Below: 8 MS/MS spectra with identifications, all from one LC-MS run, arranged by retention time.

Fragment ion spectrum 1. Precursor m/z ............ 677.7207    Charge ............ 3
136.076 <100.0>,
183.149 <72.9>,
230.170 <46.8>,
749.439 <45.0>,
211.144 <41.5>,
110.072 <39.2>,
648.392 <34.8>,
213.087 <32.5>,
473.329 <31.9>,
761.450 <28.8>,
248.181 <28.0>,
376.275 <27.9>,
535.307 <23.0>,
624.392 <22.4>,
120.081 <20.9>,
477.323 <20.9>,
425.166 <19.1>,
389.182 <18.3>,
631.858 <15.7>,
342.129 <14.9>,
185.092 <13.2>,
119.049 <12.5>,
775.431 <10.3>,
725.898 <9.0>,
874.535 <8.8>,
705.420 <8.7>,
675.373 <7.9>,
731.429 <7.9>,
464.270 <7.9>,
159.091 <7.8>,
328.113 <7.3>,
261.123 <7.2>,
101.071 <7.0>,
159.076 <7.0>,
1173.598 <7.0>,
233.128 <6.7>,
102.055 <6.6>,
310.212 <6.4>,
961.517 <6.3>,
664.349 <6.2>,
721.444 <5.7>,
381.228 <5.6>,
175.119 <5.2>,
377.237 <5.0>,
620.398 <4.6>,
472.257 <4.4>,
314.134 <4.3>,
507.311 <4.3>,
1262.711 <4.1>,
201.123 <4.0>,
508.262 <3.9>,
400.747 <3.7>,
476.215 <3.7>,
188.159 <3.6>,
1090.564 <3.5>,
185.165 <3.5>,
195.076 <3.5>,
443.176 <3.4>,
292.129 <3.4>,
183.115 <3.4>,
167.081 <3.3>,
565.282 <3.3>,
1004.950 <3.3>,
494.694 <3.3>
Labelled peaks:
m/z 101.071: Imm-Q
m/z 110.072: Imm-H
m/z 120.081: Imm-F
m/z 136.076: Imm-Y
m/z 159.076: b2+
m/z 230.170: whole tag
m/z 310.212: int(PIV)
m/z 376.275: y1+
m/z 381.228: y4++
m/z 389.182: int(PYQ)
m/z 476.215: int(SPYQ)
m/z 477.323: y2+
m/z 624.392: y3+
m/z 631.858: y8++
m/z 675.373: y9++
m/z 725.898: y10++
m/z 761.450: y4+
m/z 775.431: y11++
m/z 874.535: y5+
m/z 1262.711: y8+
Putative peptide: TGIPIVTSPYQIHFTK[TMT6plex] (99%)
Chemical formula: C93[13C]4H152N21[15N]O25 | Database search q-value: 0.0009 | Protein's organism: Bos taurus | Order not fixed by the main ion series: T1-G2, I3-I5, P9-Q11

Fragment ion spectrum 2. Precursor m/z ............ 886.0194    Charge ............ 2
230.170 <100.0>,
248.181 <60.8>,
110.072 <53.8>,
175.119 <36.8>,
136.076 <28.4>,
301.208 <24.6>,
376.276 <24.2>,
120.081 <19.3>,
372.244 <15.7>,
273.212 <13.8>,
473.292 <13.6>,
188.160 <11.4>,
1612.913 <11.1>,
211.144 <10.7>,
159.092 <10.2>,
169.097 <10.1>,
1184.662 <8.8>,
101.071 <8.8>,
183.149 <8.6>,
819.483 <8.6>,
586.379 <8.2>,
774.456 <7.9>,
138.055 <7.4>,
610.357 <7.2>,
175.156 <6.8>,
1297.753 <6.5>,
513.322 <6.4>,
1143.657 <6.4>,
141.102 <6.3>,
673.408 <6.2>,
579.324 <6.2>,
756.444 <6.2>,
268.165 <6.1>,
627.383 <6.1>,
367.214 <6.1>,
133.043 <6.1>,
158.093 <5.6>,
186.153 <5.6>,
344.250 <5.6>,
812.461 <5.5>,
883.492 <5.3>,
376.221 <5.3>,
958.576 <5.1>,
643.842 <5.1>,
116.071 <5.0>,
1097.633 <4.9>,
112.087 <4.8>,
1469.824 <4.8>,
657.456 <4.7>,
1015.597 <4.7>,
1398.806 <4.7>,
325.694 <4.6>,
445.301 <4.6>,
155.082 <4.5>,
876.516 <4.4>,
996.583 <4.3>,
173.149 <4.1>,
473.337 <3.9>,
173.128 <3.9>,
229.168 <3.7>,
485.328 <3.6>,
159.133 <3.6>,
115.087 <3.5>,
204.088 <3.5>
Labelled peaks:
m/z 101.071: Imm-Q
m/z 112.087: Imm-R-NH3
m/z 158.093: y1-NH3+
m/z 175.119: y1+
m/z 230.170: whole tag
m/z 273.212: a1+
m/z 301.208: b1+
m/z 344.250: a2+
m/z 372.244: b2+
m/z 445.301: a3+
m/z 473.292: b3+
m/z 586.379: b4+
m/z 610.357: y5-NH3+
m/z 627.383: y5+
m/z 673.408: b5+
m/z 756.444: b6-H2O+
m/z 774.456: b6+
m/z 812.461: y7+
m/z 876.516: precursor-H2O++
m/z 883.492: y8+
m/z 958.576: b8+
m/z 996.583: y9+
m/z 1015.597: b9+
m/z 1097.633: y10+
m/z 1143.657: b10+
m/z 1184.662: y11+
m/z 1297.753: y12+
m/z 1398.806: y13+
m/z 1469.824: y14+
Putative peptide: [TMT6plex]-AATLSTLAGQPLLER picked at isotope +1 (99%)
Chemical formula: C75[13C]4H137N20[15N]O24 | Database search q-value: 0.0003 | Order not fixed by the main ion series: P11-E14

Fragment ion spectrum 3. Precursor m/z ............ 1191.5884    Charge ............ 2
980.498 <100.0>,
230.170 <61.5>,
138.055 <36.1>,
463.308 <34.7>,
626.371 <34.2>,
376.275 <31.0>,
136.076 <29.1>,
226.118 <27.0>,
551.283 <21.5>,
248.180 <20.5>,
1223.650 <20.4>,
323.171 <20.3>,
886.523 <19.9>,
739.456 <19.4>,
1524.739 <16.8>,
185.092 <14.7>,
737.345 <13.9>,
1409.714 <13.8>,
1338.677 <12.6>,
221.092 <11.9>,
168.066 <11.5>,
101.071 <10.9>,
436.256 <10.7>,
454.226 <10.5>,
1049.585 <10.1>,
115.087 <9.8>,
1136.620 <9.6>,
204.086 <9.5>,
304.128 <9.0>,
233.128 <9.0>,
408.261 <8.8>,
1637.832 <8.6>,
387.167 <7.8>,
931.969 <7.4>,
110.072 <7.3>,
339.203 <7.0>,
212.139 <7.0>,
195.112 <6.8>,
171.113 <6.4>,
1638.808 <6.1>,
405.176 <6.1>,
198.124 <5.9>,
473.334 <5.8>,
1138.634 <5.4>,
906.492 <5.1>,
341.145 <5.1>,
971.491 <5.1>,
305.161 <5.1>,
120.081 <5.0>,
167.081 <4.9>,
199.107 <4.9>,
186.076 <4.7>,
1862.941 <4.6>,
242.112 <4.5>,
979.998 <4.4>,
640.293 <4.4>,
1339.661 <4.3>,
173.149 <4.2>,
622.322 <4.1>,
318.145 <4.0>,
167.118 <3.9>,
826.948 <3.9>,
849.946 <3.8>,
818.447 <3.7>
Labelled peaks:
m/z 101.071: Imm-Q
m/z 120.081: Imm-F
m/z 136.076: Imm-Y
m/z 167.118: int(PP-CO)
m/z 171.113: int(TP-CO)
m/z 195.112: int(PP)
m/z 198.124: int(PQ-CO)
m/z 199.107: int(TP)
m/z 221.092: b2+
m/z 226.118: int(PQ)
m/z 230.170: whole tag
m/z 304.128: b3-H2O+
m/z 323.171: int(PPQ)
m/z 339.203: int(PQL)
m/z 376.275: y1+
m/z 405.176: b4-H2O+
m/z 436.256: int(PPQL)
m/z 463.308: y2+
m/z 551.283: int(PPQLD)
m/z 622.322: int(PPQLDA)
m/z 626.371: y3+
m/z 640.293: int(PQLDAD)
m/z 739.456: y4+
m/z 886.523: y5+
m/z 931.969: y14++
m/z 971.491: y15-H2O++
m/z 980.498: y15++
m/z 1049.585: y6+
m/z 1136.620: y7+
m/z 1223.650: y8+
m/z 1338.677: y9+
m/z 1409.714: y10+
m/z 1524.739: y11+
m/z 1637.832: y12+
m/z 1862.941: y14+
Putative peptide: YGTTPPQLDADSSYFLYSK[TMT6plex] (99%)
Chemical formula: C107[13C]4H161N22[15N]O35 | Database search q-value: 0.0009 | Protein's organism: Bos taurus | Order not fixed by the main ion series: Y1-G2, P6-Q7

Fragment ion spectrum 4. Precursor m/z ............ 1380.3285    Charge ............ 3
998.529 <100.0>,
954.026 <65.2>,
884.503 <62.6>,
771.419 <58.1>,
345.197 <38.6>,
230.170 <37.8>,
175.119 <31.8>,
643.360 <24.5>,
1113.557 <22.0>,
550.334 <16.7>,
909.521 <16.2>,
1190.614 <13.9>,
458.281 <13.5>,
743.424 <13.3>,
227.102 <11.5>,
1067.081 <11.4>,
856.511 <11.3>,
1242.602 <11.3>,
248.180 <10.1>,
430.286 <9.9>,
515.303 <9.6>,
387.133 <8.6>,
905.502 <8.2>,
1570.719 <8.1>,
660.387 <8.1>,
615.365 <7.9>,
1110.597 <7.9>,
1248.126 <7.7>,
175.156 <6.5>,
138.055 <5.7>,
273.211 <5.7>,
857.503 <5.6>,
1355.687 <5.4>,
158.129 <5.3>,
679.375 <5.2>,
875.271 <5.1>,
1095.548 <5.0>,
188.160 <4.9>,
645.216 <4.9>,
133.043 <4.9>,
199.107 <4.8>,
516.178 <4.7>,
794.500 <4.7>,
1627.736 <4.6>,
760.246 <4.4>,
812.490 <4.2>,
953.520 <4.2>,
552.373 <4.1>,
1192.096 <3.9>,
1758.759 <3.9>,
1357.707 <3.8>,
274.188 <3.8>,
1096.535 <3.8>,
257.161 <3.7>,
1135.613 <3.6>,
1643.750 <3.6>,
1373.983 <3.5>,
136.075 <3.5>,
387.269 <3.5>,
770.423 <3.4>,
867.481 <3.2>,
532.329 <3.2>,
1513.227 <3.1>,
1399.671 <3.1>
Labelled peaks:
m/z 133.043: Imm-C(cam)
m/z 136.075: Imm-Y
m/z 175.119: y1+
m/z 199.107: int(PE-CO)
m/z 227.102: int(PE)
m/z 230.170: whole tag
m/z 257.161: y2-NH3+
m/z 274.188: y2+
m/z 345.197: b1+
m/z 387.133: int(PEC[Carbamidomethyl])
m/z 387.269: y3+
m/z 430.286: a2+
m/z 458.281: b2+
m/z 515.303: b3+
m/z 516.178: int(PEC[Carbamidomethyl]E)
m/z 550.334: y4+
m/z 552.373: int(PPK[TMT6plex])
m/z 615.365: a4+
m/z 643.360: b4+
m/z 645.216: int(PEC[Carbamidomethyl]EE)
m/z 679.375: y5+
m/z 743.424: a5+
m/z 760.246: int(PEC[Carbamidomethyl]EED)
m/z 771.419: b5+
m/z 794.500: int(PPK[TMT6plex]IE)
m/z 856.511: a6+
m/z 867.481: b6-NH3+
m/z 884.503: b6+
m/z 905.502: y13++
m/z 909.521: int(PPK[TMT6plex]IEN[Deamidated])
m/z 954.026: y14++
m/z 998.529: y8+
m/z 1067.081: y16++
m/z 1095.548: y9-H2O+
m/z 1096.535: y9-NH3+
m/z 1110.597: b8+
m/z 1113.557: y9+
m/z 1190.614: y18++
m/z 1242.602: y10+
m/z 1248.126: y19++
m/z 1355.687: y11+
m/z 1373.983: precursor-H2O+++
m/z 1399.671: b10+
m/z 1570.719: b23++
m/z 1627.736: y25++
m/z 1643.750: b12+
m/z 1758.759: b13+
Putative peptide: [TMT6plex]-DIGQQLPEC[Carbamidomethyl]EEDDSC[Carbamidomethyl]PEPPK[TMT6plex]IEN[Deamidated]GYVEYLVR picked at isotope +1 (90%)
Chemical formula: C173[13C]8H279N41[15N]2O63S2 | Protein's organism: Bos taurus | Order not fixed by the main ion series: P7-E8, C9-E10, E11-D12, S14-C15, P16-E17, P19-K20, G24-V26

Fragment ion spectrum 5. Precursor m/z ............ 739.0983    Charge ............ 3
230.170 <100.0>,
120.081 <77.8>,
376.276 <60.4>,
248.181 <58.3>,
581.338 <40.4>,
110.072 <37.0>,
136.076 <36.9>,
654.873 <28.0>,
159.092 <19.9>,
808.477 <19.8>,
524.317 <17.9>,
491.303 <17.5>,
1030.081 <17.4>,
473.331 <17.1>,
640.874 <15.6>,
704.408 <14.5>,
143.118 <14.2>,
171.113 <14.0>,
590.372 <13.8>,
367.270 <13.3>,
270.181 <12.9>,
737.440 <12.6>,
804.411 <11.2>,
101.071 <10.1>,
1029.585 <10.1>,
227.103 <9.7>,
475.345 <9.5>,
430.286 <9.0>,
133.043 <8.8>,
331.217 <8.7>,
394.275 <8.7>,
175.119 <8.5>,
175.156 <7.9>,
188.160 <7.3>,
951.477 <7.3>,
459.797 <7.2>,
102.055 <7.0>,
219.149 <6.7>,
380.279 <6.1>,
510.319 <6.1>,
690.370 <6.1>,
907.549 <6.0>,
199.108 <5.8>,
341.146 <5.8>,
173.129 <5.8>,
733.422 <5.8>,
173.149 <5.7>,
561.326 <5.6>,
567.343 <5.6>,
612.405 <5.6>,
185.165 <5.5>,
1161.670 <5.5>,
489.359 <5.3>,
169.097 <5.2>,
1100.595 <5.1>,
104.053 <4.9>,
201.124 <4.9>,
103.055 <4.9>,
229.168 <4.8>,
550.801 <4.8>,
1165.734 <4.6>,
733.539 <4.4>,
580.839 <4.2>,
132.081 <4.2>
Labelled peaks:
m/z 102.055: Imm-E
m/z 104.053: Imm-M
m/z 120.081: Imm-F
m/z 230.170: whole tag
m/z 376.276: y1+
m/z 394.275: b3++
m/z 459.797: b4++
m/z 491.303: y2+
m/z 524.317: b5++
m/z 581.338: b6++
m/z 590.372: y3+
m/z 654.873: b7++
m/z 704.408: b8++
m/z 733.422: precursor-NH3+++
m/z 737.440: y4+
m/z 808.477: y5+
m/z 907.549: y6+
m/z 1161.670: b6+
Putative peptide: [TMT6plex]-K[TMT6plex]TVMENFVAFVDK[TMT6plex] (99%)
Chemical formula: C94[13C]12H170N19[15N]3O26S | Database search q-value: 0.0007 | Protein's organism: Bos taurus | Order not fixed by the main ion series: K1-V3

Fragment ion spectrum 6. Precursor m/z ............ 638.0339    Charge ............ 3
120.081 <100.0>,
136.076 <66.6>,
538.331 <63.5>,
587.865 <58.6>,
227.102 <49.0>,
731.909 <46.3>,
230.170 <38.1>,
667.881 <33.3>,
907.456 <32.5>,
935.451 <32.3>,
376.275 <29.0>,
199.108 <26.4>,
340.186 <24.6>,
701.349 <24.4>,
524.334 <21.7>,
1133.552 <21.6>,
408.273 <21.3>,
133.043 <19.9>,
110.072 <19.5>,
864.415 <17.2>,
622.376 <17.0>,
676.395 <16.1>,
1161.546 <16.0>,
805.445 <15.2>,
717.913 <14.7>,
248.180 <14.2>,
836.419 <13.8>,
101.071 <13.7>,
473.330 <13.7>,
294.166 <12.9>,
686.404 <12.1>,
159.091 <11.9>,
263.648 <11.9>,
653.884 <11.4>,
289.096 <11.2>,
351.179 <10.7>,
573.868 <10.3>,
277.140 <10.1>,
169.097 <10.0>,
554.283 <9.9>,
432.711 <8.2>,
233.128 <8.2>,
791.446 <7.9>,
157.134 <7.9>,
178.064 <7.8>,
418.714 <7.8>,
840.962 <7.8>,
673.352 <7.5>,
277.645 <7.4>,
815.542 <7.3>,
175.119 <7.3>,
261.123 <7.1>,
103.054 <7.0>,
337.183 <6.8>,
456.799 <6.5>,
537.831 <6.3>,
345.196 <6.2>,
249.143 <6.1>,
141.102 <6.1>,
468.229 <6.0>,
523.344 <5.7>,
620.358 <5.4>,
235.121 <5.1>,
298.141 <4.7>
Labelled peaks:
m/z 101.071: Imm-Q
m/z 120.081: Imm-F
m/z 133.043: Imm-C(cam)
m/z 136.076: Imm-Y
m/z 230.170: whole tag
m/z 345.196: b1+
m/z 408.273: b3++
m/z 456.799: b4++
m/z 538.331: b5++
m/z 587.865: b6++
m/z 667.881: b7++
m/z 731.909: b8++
m/z 805.445: b9++
m/z 815.542: b3+
m/z 840.962: b10++
Putative peptide: [TMT6plex]-DK[TMT6plex]LPYVC[Carbamidomethyl]QFAIV picked at isotope +1 (99%)
Chemical formula: C84[13C]8H145N17[15N]2O22S | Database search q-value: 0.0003 | Protein's organism: Bos taurus | Order not fixed by the main ion series: K2-L3, I11-V12

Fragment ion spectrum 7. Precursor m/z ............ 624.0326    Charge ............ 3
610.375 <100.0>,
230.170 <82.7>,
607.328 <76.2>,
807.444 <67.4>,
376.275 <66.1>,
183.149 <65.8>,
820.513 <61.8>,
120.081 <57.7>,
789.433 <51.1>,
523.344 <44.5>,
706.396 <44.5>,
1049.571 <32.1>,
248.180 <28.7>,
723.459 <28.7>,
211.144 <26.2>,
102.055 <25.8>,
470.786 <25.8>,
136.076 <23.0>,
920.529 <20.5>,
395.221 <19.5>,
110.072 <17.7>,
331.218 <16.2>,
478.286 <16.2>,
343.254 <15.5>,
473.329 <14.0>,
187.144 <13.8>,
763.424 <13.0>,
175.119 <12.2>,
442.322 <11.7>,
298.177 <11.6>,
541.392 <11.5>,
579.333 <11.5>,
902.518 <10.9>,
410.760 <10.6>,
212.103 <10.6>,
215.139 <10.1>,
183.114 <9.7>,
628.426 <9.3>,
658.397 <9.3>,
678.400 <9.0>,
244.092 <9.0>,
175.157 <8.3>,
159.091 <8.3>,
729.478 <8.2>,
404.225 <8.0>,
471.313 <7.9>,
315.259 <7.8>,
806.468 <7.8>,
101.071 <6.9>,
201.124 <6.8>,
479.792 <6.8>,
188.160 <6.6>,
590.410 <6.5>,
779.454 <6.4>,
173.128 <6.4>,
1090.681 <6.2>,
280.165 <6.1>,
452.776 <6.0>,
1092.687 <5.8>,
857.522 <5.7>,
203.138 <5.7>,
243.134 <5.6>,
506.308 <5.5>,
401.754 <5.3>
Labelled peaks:
m/z 102.055: Imm-E
m/z 120.081: Imm-F
m/z 173.128: int(VT-CO)
m/z 183.114: int(VT-H2O)
m/z 183.149: int(PL-CO)
m/z 187.144: int(TL-CO)
m/z 201.124: int(VT)
m/z 211.144: int(PL)
m/z 215.139: int(TL)
m/z 230.170: whole tag
m/z 243.134: int(LE)
m/z 280.165: int(PLS-H2O)
m/z 298.177: int(PLS)
m/z 331.218: b1+
m/z 376.275: y1+
m/z 401.754: y5-H2O++
m/z 410.760: y5++
m/z 478.286: b2+
m/z 523.344: y2+
m/z 579.333: a3+
m/z 607.328: b3+
m/z 610.375: y3+
m/z 678.400: a4+
m/z 706.396: b4+
m/z 723.459: y4+
m/z 779.454: a5+
m/z 789.433: b5-H2O+
m/z 807.444: b5+
m/z 820.513: y5+
m/z 902.518: b6-H2O+
m/z 920.529: b6+
m/z 1049.571: b7+
Putative peptide: [TMT6plex]-TFEVTLEPLSFK[TMT6plex] picked at isotope +1 (99%)
Chemical formula: C83[13C]8H143N15[15N]2O24 | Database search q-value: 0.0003 | Protein's organism: Bos taurus | Order not fixed by the main ion series: none

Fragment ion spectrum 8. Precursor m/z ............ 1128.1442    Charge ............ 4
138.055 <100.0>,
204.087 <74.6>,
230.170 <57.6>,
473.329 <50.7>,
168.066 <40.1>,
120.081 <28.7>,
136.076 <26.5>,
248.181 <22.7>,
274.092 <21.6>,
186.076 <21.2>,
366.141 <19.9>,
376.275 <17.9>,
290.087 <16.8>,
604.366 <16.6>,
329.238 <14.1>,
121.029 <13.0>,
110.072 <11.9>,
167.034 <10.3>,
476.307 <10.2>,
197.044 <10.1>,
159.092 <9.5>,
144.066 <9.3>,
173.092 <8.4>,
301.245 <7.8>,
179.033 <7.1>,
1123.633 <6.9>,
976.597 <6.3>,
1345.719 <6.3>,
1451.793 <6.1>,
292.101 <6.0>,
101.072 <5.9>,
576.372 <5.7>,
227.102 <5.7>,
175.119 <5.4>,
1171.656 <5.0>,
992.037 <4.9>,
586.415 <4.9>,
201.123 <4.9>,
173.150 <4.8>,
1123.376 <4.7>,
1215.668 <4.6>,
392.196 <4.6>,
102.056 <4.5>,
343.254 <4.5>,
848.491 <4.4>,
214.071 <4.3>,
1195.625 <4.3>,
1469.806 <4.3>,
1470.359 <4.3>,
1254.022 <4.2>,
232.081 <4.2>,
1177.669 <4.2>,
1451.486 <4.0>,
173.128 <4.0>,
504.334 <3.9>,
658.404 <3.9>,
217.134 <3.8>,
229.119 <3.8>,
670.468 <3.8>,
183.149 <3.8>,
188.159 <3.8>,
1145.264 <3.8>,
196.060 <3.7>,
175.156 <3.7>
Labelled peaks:
m/z 101.072: Imm-Q
m/z 102.056: Imm-E
m/z 120.081: Imm-F
m/z 136.076: Imm-Y
m/z 230.170: whole tag
m/z 301.245: a1+
m/z 329.238: b1+
m/z 376.275: y1+
m/z 392.196: int(PFF)
m/z 473.329: y2+
m/z 476.307: b2+
m/z 576.372: a3+
m/z 586.415: y3+
m/z 604.366: b3+
m/z 848.491: b5+
m/z 976.597: y6+
m/z 1177.669: b27+++
m/z 1451.793: b23++
Putative peptide: [TMT6plex]-VFQPFFVELTMPYSVIRGEAFTLK[TMT6plex]ATVLNYLPK[TMT6plex] picked at isotope +3 (85%) or another sequence or form (15%)
Chemical formula: C208[13C]12H340N43[15N]3O52S | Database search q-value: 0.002 | Protein's organism: Bos taurus | Order not fixed by the main ion series: P4-F5, F6-L23, K24-V27, L28-Y30

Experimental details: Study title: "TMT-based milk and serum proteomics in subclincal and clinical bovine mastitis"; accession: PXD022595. Organism: Bos taurus. Sample conditions: material: serum. The protein sample was treated with trypsin for digestion. The instrument used was Q Exactive.